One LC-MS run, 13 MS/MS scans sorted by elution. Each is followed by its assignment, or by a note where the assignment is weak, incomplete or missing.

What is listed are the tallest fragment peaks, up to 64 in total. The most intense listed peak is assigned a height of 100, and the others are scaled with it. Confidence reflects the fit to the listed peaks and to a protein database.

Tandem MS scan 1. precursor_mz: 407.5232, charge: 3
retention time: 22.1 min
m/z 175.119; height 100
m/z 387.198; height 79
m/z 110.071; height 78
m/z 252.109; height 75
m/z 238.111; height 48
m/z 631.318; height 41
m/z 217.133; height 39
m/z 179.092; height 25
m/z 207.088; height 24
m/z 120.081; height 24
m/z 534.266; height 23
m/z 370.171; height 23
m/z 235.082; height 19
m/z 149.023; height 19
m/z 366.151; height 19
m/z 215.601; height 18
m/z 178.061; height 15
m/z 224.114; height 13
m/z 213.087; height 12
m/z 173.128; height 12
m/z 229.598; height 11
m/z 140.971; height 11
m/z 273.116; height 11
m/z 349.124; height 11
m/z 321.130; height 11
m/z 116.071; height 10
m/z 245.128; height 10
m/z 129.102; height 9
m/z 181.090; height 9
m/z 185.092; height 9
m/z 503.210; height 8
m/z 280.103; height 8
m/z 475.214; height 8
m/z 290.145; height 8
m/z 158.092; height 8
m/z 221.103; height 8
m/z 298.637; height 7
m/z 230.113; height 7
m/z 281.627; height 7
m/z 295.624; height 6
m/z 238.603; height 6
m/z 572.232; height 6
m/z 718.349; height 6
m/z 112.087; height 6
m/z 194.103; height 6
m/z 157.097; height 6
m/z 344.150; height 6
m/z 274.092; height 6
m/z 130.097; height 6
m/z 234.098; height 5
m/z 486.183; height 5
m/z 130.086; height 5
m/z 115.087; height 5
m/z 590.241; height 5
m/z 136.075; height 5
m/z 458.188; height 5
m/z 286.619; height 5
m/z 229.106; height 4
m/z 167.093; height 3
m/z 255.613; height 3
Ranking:
#1 (+57.02)-GHNHSPFPDR, 55%
#2 GH(+57.02)NHSPFPDR, 20%
Positional isomers that this scan does not fully resolve.
Fragment assignments, assuming the first: y1 = 175.119 | y2 = 290.145 | y3 = 387.198 | y3^2 = 194.103 | y4 = 534.266 | y5 = 631.318 | y6 = 718.349 | b2 = 252.109 | b3 = 366.151 | b4 = 503.210 | b5 = 590.241 | b5^2 = 295.624 | b6^2 = 344.150 | y1-NH3 = 158.092 | y2-NH3 = 273.116 | y3-NH3 = 370.171 | b2-H2O = 234.098 | b3-NH3 = 349.124 | b4-NH3 = 486.183 | b5-H2O = 572.232 | b5-H2O^2 = 286.619 | a2 = 224.114 | a4 = 475.214 | SP-CO internal = 157.097 | SP internal = 185.092 | PD internal = 213.087 | PF-CO internal = 217.133 | PF internal = 245.128 | H immonium = 110.071 | R-NH3 immonium = 112.087 | F immonium = 120.081

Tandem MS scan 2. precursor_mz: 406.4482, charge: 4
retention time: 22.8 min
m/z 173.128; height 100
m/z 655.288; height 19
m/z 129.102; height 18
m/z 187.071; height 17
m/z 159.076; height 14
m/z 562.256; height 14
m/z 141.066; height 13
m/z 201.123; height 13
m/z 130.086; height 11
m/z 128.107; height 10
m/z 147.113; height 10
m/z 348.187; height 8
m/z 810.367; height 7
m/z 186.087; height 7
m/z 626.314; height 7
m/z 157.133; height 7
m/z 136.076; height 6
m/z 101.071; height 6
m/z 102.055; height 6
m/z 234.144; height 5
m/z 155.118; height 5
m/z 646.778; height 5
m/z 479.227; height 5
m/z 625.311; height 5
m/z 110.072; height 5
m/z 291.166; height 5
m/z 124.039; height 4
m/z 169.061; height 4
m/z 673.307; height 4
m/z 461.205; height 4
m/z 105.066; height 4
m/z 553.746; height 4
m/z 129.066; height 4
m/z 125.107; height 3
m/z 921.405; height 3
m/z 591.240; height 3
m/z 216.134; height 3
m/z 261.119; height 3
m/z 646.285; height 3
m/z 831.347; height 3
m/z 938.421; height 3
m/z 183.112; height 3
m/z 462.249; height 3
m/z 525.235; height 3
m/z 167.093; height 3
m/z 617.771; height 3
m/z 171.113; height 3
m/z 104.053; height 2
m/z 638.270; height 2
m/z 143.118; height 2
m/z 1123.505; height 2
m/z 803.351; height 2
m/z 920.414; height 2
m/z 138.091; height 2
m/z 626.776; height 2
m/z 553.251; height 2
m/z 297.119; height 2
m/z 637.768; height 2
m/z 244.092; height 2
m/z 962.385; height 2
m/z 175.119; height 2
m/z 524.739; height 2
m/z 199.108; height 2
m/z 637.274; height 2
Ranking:
#1 LSIGEGQQHH(+57.02)MGGSK, 70%
Fragment assignments: y1 = 147.113 | y2 = 234.144 | y3 = 291.166 | y4 = 348.187 | y5 = 479.227 | y6 = 673.307 | y7 = 810.367 | y8 = 938.421 | y10 = 1123.505 | y10^2 = 562.256 | y11^2 = 626.776 | y12^2 = 655.288 | b2 = 201.123 | y1-H2O = 129.102 | y1-NH3 = 130.086 | y2-H2O = 216.134 | y8-H2O = 920.414 | y8-NH3 = 921.405 | y8-NH3^2 = 461.205 | y9-H2O^2 = 524.739 | y9-NH3^2 = 525.235 | y10-H2O^2 = 553.251 | y10-NH3^2 = 553.746 | y11-H2O^2 = 617.771 | y12-H2O^2 = 646.285 | y12-NH3^2 = 646.778 | b2-H2O = 183.112 | a2 = 173.128 | IG-CO internal = 143.118 | GE-CO internal = 159.076 | GE-H2O internal = 169.061 | IG internal = 171.113 | GQ internal = 186.087 | GE internal = 187.071 | GEG internal = 244.092 | Q immonium = 101.071 | E immonium = 102.055 | M immonium = 104.053 | H immonium = 110.072

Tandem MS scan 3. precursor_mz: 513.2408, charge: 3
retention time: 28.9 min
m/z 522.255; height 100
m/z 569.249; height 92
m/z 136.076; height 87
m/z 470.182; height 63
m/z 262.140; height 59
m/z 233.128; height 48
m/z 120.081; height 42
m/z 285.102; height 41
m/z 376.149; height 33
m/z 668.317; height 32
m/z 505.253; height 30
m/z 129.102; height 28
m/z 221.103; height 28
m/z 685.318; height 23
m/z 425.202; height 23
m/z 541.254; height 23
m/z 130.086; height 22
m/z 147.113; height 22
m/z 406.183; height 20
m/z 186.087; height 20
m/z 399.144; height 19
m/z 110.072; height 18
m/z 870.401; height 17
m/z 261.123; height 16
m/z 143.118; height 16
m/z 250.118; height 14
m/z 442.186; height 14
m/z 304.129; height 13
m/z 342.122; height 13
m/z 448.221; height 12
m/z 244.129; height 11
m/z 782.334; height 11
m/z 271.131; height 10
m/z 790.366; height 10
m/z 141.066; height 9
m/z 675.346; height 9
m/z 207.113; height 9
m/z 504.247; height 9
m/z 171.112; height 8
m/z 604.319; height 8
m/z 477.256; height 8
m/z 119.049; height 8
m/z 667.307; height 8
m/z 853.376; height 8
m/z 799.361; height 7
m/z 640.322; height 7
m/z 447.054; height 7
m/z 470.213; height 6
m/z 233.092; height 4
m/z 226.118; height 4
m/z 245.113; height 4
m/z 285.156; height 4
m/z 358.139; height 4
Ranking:
#1 M(+15.99)HGGAVVANYPYDK, 98%
Modified residues: oxidation on M1; Elemental formula: C68H100N18O21S; Error: -1.7 ppm; Order not fixed by the main ion series: M1-H2
Fragment assignments: y1 = 147.113 | y2 = 262.140 | y3 = 425.202 | y4 = 522.255 | y5 = 685.318 | y6 = 799.361 | y7 = 870.401 | b2 = 285.102 | b3 = 342.122 | b4 = 399.144 | b5 = 470.182 | b6 = 569.249 | b7 = 668.317 | y1-H2O = 129.102 | y1-NH3 = 130.086 | y2-H2O = 244.129 | y2-NH3 = 245.113 | y4-H2O = 504.247 | y5-H2O = 667.307 | y6-NH3 = 782.334 | y7-NH3 = 853.376 | b2-CH4SO = 221.103 | b5-CH4SO = 406.183 | b6-CH4SO = 505.253 | b7-CH4SO = 604.319 | a5 = 442.186 | a6 = 541.254 | a7 = 640.322 | AV-CO internal = 143.118 | AV internal = 171.112 | AN internal = 186.087 | YP-CO internal = 233.128 | YP internal = 261.123 | VAN internal = 285.156 | PYD internal = 376.149 | VANY internal = 448.221 | H immonium = 110.072 | Y immonium = 136.076

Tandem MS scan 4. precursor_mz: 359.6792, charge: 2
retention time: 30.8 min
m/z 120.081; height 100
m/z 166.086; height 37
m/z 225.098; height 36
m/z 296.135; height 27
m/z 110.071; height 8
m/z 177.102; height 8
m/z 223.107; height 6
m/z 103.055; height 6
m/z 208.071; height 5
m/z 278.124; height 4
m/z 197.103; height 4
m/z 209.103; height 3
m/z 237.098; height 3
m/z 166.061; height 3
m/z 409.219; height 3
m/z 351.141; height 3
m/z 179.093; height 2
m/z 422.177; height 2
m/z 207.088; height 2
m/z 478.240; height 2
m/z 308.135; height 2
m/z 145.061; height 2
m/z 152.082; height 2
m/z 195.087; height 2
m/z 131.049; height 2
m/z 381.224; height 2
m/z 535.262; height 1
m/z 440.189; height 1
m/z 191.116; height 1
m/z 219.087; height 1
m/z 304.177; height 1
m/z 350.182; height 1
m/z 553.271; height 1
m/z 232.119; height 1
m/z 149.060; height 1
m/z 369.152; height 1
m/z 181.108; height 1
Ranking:
#1 SHALSGF, 95%
Modified residues: none; Elemental formula: C32H47N9O10; Error: -1.0 ppm; Order not fixed by the main ion series: S1-H2
Fragment assignments: y1 = 166.086 | y2 = 223.107 | b2 = 225.098 | b3 = 296.135 | b4 = 409.219 | b6 = 553.271 | b2-H2O = 207.088 | b3-H2O = 278.124 | b5-H2O = 478.240 | b6-H2O = 535.262 | a2 = 197.103 | a4 = 381.224 | SG internal = 145.061 | HA-CO internal = 181.108 | HA internal = 209.103 | H immonium = 110.071 | F immonium = 120.081

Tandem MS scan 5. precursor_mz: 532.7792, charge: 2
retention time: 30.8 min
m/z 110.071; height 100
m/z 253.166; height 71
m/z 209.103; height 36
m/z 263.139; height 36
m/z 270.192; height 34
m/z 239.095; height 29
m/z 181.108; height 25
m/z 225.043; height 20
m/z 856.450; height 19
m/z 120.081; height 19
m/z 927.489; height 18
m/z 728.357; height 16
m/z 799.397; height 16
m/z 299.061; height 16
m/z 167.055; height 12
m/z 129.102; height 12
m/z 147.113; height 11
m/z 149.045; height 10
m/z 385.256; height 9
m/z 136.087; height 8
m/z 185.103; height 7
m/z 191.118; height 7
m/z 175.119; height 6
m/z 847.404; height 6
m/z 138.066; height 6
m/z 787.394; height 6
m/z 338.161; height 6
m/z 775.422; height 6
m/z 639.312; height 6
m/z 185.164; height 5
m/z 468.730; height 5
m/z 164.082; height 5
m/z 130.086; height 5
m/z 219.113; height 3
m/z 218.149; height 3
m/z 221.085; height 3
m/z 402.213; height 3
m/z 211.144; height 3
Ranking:
#1 HAFILQDAK and a sodium ion in place of a proton (+21.982 Da), position not fixed by the fragments, 90%
Fragment assignments: y1 = 147.113 | y2 = 218.149 | y7 = 856.450 | y8 = 927.489 | b2 = 209.103 | b7 = 847.404 | y1-H2O = 129.102 | y1-NH3 = 130.086 | b3-H2O = 338.161 | a2 = 181.108 | AF-CO internal = 191.118 | AF internal = 219.113 | H immonium = 110.071 | F immonium = 120.081

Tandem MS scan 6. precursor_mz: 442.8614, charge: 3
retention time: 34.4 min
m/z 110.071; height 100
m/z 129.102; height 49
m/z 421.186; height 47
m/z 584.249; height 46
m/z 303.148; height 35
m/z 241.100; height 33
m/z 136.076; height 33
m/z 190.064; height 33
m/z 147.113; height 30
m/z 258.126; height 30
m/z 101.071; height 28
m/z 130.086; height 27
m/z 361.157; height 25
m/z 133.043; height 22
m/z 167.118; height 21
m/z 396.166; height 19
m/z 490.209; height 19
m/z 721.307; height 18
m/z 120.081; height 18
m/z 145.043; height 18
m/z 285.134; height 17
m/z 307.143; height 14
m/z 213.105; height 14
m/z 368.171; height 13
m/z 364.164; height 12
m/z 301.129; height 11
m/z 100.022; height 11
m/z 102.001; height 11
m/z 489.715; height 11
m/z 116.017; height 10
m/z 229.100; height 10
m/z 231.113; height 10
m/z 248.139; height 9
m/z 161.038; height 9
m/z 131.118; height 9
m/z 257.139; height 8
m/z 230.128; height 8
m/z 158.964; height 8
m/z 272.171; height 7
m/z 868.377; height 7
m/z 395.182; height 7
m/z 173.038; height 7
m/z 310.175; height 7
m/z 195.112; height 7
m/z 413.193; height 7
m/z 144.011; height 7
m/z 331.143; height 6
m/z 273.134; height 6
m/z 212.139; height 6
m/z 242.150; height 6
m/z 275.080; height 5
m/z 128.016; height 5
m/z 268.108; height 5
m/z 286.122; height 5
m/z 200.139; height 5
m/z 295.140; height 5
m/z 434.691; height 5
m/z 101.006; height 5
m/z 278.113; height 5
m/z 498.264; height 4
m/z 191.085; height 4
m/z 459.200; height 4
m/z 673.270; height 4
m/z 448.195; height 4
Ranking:
#1 (+57.02)-C(+57.02)IQFHYGGC(+57.02)K, 65%
Fragment assignments: y1 = 147.113 | y2 = 307.143 | y3 = 364.164 | y4 = 421.186 | y5 = 584.249 | y6 = 721.307 | y6^2 = 361.157 | y7 = 868.377 | y7^2 = 434.691 | b2 = 331.143 | b3 = 459.200 | y1-H2O = 129.102 | y1-NH3 = 130.086 | y8-NH3^2 = 490.209 | a1 = 190.064 | a2 = 303.148 | IQ internal = 242.150 | FH-CO internal = 257.139 | HY-CO internal = 273.134 | GGC(+57.02) internal = 275.080 | YGG internal = 278.113 | FH internal = 285.134 | HY internal = 301.129 | QFH internal = 413.193 | FHY internal = 448.195 | Q immonium = 101.071 | H immonium = 110.071 | F immonium = 120.081 | C(cam) immonium = 133.043 | Y immonium = 136.076

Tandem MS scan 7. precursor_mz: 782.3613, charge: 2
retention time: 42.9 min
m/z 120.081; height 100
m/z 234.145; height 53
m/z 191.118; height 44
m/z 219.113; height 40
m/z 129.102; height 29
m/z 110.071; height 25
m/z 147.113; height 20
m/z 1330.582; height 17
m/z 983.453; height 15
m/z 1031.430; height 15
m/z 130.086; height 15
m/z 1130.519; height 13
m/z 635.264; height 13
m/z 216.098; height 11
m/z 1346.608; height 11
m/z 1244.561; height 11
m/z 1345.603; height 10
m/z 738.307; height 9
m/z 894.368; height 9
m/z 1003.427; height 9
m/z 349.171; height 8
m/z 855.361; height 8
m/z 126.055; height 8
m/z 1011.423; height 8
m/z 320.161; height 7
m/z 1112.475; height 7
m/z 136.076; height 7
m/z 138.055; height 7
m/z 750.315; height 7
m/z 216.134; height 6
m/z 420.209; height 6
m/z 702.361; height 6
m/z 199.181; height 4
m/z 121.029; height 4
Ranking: no peptide assigned

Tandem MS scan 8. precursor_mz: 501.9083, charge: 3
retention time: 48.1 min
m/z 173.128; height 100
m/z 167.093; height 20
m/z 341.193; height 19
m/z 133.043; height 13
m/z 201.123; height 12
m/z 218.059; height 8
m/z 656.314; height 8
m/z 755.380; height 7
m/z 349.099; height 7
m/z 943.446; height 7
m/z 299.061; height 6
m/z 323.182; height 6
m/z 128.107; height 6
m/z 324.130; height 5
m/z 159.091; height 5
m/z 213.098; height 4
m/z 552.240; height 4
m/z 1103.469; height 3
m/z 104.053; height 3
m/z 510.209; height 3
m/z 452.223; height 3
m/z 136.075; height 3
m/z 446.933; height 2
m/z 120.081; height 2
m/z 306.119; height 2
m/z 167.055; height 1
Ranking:
#1 SLSLC(+57.02)GMVWEH(+57.02)K, 70%
Fragment assignments: y2 = 341.193 | y4 = 656.314 | y5 = 755.380 | y7 = 943.446 | y8 = 1103.469 | y8^2 = 552.240 | b2 = 201.123 | y2-H2O = 323.182 | y3-H2O = 452.223 | a2 = 173.128 | C(+57.02)G internal = 218.059 | EH(+57.02)-H2O internal = 306.119 | EH(+57.02) internal = 324.130 | C(+57.02)GM internal = 349.099 | WEH(+57.02) internal = 510.209 | M immonium = 104.053 | C(cam) immonium = 133.043 | W immonium = 159.091

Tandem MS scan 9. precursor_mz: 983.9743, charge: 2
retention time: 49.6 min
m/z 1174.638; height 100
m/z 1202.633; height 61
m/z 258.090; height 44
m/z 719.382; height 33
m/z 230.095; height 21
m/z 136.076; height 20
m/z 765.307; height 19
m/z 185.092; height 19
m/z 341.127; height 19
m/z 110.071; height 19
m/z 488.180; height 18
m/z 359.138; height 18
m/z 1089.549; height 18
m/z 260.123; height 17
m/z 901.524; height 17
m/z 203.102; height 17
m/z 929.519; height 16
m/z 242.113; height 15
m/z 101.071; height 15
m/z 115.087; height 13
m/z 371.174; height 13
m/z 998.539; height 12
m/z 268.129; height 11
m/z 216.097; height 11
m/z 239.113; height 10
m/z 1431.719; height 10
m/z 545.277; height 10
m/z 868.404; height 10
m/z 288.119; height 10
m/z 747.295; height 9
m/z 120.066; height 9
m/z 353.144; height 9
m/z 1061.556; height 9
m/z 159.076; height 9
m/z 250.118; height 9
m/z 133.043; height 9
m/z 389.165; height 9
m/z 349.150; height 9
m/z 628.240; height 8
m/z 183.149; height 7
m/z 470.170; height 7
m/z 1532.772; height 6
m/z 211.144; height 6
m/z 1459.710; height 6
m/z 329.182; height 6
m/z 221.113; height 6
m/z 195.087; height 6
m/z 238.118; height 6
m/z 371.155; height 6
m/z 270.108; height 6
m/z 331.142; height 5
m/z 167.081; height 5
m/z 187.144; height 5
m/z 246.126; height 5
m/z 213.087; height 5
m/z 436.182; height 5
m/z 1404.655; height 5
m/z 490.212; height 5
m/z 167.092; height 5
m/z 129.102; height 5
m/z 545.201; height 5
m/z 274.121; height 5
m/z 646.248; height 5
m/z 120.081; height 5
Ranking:
#1 YGQTLRPIC(+57.02)LPC(+57.02)TEGTT, 99%
Modified residues: carbamidomethylation on C9 and carbamidomethylation on C12; Elemental formula: C83H135N23O28S2; Error: +2.6 ppm; Order not fixed by the main ion series: Y1-Q3, T4-L5, P7-I8, P11-C12, T13-G15
Fragment assignments: y1 = 120.066 | y2 = 221.113 | y7 = 765.307 | y12 = 1404.655 | b3 = 349.150 | b6 = 719.382 | b8 = 929.519 | b9 = 1089.549 | b9^2 = 545.277 | b10 = 1202.633 | b12 = 1459.710 | y2-H2O = 203.102 | y3-H2O = 260.123 | y4-H2O = 389.165 | y5-H2O = 490.212 | y7-H2O = 747.295 | b3-H2O = 331.142 | a8 = 901.524 | a9 = 1061.556 | a10 = 1174.638 | a12 = 1431.719 | TEG-H2O internal = 270.108 | TEG internal = 288.119 | PC(+57.02)T-H2O internal = 341.127 | PC(+57.02)T internal = 359.138 | PIC(+57.02) internal = 371.174 | PC(+57.02)TE internal = 488.180 | PC(+57.02)TEG internal = 545.201 | PC(+57.02)TEGT internal = 646.248 | Q immonium = 101.071 | C(cam) immonium = 133.043 | Y immonium = 136.076

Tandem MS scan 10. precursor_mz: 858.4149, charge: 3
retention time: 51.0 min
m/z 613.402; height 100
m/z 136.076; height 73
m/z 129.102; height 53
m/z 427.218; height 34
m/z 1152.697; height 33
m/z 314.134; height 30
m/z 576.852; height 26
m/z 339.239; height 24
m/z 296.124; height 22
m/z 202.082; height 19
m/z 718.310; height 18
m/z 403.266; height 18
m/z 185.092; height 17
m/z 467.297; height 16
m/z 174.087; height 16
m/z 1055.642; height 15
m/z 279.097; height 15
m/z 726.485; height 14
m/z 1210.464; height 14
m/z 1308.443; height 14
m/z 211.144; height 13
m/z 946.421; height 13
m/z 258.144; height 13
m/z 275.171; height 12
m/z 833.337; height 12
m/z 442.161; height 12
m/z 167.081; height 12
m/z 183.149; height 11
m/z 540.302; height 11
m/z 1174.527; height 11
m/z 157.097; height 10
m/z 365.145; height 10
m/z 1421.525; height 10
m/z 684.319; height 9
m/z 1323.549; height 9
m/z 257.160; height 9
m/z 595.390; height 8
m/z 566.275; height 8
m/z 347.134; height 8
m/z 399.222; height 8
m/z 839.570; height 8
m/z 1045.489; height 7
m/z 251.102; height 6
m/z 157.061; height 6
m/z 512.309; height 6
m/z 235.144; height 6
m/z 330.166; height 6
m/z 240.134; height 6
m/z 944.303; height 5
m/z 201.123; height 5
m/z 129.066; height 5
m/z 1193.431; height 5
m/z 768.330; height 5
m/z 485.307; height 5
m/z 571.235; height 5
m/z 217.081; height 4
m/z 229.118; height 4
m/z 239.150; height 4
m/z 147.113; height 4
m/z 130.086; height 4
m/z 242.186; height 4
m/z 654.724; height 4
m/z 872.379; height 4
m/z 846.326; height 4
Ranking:
#1 NSYSGMKS(+79.97)EEDIPSELIPLKQK, 75%
#2 NSYS(+79.97)GMKSEEDIPSELIPLKQK, 20%
Positional isomers that this scan does not fully resolve.
Fragment assignments, assuming the first: y1 = 147.113 | y2 = 275.171 | y3 = 403.266 | y5 = 613.402 | y6 = 726.485 | y7 = 839.570 | y9 = 1055.642 | y10 = 1152.697 | y10^2 = 576.852 | b2 = 202.082 | b3 = 365.145 | b7 = 768.330 | b11 = 1308.443 | b11^2 = 654.724 | b12 = 1421.525 | y1-H2O = 129.102 | y1-NH3 = 130.086 | y2-H2O = 257.160 | y2-NH3 = 258.144 | b3-H2O = 347.134 | b11-H3PO4 = 1210.464 | b12-H3PO4 = 1323.549 | a2 = 174.087 | PS-CO internal = 157.097 | PS-H2O internal = 167.081 | IP-CO internal = 183.149 | PS internal = 185.092 | DI-CO internal = 201.123 | IP internal = 211.144 | SE internal = 217.081 | DI internal = 229.118 | LK internal = 242.186 | SY internal = 251.102 | PSE-H2O internal = 296.124 | PSE internal = 314.134 | SEL internal = 330.166 | PLK internal = 339.239 | IPSE internal = 427.218 | PLKQ internal = 467.297 | PSELI internal = 540.302 | Y immonium = 136.076

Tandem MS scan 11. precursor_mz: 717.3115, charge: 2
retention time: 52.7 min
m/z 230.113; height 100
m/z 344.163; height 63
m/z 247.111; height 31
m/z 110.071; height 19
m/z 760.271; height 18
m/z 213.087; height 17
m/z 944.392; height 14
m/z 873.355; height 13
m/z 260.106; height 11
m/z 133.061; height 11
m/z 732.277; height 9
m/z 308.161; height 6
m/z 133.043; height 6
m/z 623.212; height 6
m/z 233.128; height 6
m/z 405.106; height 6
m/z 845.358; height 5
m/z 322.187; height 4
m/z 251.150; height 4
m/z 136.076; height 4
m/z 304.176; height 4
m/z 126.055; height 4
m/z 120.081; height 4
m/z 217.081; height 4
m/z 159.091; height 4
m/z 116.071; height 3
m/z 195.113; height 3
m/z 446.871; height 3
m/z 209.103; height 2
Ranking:
#1 DEC(+57.02)FAHLAPYPN, 99%
Modified residues: carbamidomethylation on C3; Elemental formula: C64H88N16O20S; Error: +0.2 ppm; Order not fixed by the main ion series: D1-C3, F4-A5, P9-Y10
Fragment assignments: y1 = 133.061 | y2 = 230.113 | b3 = 405.106 | b5 = 623.212 | b6 = 760.271 | b7 = 873.355 | b8 = 944.392 | y2-NH3 = 213.087 | a2 = 217.081 | a6 = 732.277 | a7 = 845.358 | AH internal = 209.103 | HL internal = 251.150 | AHL internal = 322.187 | H immonium = 110.071 | F immonium = 120.081 | C(cam) immonium = 133.043 | Y immonium = 136.076

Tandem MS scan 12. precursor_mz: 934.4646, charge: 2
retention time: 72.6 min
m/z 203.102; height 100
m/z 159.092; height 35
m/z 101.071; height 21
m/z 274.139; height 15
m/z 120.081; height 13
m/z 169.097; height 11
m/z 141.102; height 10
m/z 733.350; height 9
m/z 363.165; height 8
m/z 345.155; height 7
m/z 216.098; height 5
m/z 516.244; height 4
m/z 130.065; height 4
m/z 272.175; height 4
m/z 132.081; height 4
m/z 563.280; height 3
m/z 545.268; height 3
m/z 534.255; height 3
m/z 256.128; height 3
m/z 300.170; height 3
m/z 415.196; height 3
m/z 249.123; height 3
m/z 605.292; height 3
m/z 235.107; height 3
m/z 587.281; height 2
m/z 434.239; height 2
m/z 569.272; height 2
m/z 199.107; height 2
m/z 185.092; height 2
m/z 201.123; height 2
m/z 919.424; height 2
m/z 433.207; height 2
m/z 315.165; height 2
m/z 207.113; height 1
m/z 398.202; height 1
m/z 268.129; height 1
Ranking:
#1 FSQVTPTSFTAQWIAPS, 90%
Modified residues: none; Elemental formula: C87H126N20O26; Error: -0.3 ppm; Order not fixed by the main ion series: F1-S2, V4-T5, P6-I14, P16-S17
Fragment assignments: y2 = 203.102 | y3 = 274.139 | b2 = 235.107 | b3 = 363.165 | b5 = 563.280 | y2-H2O = 185.092 | y3-H2O = 256.128 | b3-H2O = 345.155 | b5-H2O = 545.268 | a2 = 207.113 | AP-CO internal = 141.102 | AP internal = 169.097 | TP internal = 199.107 | VT internal = 201.123 | SQ internal = 216.098 | FT internal = 249.123 | WI-CO internal = 272.175 | WI internal = 300.170 | SQV internal = 315.165 | PTSF internal = 433.207 | PTSFT internal = 534.255 | PTSFTA internal = 605.292 | Q immonium = 101.071 | F immonium = 120.081 | W immonium = 159.092

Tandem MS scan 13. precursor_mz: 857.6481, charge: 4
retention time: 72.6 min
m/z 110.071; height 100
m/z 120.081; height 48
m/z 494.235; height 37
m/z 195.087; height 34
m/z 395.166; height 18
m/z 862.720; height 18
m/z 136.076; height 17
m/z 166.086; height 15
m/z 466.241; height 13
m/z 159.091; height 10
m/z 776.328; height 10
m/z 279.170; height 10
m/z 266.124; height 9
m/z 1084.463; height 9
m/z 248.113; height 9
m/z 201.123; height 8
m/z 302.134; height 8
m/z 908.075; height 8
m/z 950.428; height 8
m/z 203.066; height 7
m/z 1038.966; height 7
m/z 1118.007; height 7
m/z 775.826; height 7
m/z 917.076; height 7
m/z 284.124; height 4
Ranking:
#1 HGAEVPC(+57.02)WFVHDN(+0.98)GAGLIDGVHTDYVVSDIF, 80%
Fragment assignments: y1 = 166.086 | y2 = 279.170 | b2 = 195.087 | b3 = 266.124 | b4 = 395.166 | b5 = 494.235 | b9 = 1084.463 | b13^2 = 775.826 | b19^2 = 1038.966 | b24^3 = 862.720 | b25^3 = 917.076 | b3-H2O = 248.113 | a5 = 466.241 | SD internal = 203.066 | VSD-H2O internal = 284.124 | VSD internal = 302.134 | H immonium = 110.071 | F immonium = 120.081 | Y immonium = 136.076 | W immonium = 159.091 | b13^2 iso1 = 776.328

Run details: The sample was prepared from Mus musculus. Recorded for this sample: strain: CD1; material: plasma; extract: heparin-bound fraction; health: normal pancreas. For digestion, trypsin was used. Data were collected on Q Exactive.